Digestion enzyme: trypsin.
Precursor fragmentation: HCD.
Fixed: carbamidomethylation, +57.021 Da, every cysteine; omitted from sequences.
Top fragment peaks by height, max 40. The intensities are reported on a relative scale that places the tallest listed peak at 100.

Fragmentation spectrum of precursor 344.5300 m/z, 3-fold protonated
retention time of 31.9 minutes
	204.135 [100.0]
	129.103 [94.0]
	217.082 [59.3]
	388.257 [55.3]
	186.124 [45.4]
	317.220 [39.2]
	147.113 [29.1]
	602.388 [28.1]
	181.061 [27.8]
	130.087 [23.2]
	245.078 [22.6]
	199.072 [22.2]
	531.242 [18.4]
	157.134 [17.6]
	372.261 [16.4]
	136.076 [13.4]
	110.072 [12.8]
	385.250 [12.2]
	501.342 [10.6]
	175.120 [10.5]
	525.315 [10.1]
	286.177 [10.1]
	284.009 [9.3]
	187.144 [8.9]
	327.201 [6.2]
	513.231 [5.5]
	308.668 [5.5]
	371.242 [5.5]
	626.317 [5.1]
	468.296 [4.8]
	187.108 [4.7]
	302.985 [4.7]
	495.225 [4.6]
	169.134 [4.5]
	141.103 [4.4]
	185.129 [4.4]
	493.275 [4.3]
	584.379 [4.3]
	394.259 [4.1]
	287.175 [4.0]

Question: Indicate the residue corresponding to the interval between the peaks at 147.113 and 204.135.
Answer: Subtraction gives 57.022, which matches the residue mass of glycine (G) (57.021).

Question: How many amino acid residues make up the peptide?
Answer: The peptide is 10 residues long.

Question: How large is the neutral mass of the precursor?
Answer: 1030.568 Da, obtained as 3 × (m/z − 1.00728).

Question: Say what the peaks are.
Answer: y1-H2O at 129.103 | y1-NH3 at 130.087 | y1 at 147.113 | int. IA-CO at 157.134 | int. IA at 185.129 | y2-H2O at 186.124 | y2-NH3 at 187.108 | y2 at 204.135 | a2 at 217.082 | b2 at 245.078 | int. TIA at 286.177 | int. GKT at 287.175 | y3 at 317.220 | y8-H2O^2 at 385.250 | y4 at 388.257 | y8^2 at 394.259 | y5 at 501.342 | b5-H2O at 513.231 | b5 at 531.242 | y6-H2O at 584.379 | y6 at 602.388 | b6-H2O at 626.317

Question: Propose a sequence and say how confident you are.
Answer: DEGKTIAIGK
Posterior probability: 0.99

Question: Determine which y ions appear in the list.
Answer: y1, y2, y3, y4, y5, y6 and y8.

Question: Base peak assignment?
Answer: Ion y2 is the peak at m/z 204.135: the last 2 residues (GK), charge 1+.

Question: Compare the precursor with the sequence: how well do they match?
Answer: The calculated value is m/z 344.5292, and the resulting error is +2.2 ppm.